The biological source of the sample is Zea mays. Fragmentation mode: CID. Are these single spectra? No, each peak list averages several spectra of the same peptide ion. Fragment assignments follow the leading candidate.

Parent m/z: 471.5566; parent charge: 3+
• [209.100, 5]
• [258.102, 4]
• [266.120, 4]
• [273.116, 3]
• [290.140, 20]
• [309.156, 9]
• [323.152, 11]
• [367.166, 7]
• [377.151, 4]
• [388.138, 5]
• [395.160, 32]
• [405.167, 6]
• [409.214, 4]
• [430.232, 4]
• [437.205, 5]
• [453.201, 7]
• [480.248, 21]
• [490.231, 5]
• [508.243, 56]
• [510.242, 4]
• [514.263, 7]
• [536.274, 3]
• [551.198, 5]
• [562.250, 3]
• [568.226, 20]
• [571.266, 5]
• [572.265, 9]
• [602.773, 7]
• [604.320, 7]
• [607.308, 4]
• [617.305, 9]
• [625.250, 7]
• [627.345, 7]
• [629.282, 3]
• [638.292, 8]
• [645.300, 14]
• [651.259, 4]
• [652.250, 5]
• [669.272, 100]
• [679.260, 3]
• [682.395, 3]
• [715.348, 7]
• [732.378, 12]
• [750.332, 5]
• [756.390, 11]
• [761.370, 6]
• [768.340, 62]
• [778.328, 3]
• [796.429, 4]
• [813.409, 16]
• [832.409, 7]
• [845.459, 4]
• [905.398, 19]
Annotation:
- y2, 290.140
- y3, 405.167
- y4, 568.226
- y5, 669.272
- y6, 768.340
- y7, 905.398
- y7²⁺, 453.201
- y10²⁺, 602.773
- y11²⁺, 638.292
- b2, 209.100
- b3, 266.120
- b4, 395.160
- b5, 508.243
- b6, 645.300
- b6²⁺, 323.152
- b10²⁺, 562.250
- y2-NH3, 273.116
- y3-NH3, 388.138
- y4-NH3, 551.198
- y5-H2O, 651.259
- y5-NH3, 652.250
- y6-H2O, 750.332
- y11-H2O²⁺, 629.282
- b4-H2O, 377.151
- b5-H2O, 490.231
- a4, 367.166
- a5, 480.248
- a6, 617.305
- internal AGE, 258.102
- internal GEIH, 437.205
Assignment: HAGEIHVTYDDR
ID confidence: confident, 99%
Runners-up: none close
PTMs: none
Formula: C60H89N19O21
Calculated mass: 1411.6480 Da
Intensity explained: 76%
Backbone bonds with an ion: 10 of 11
Order not fixed by the main ion series: D11-R12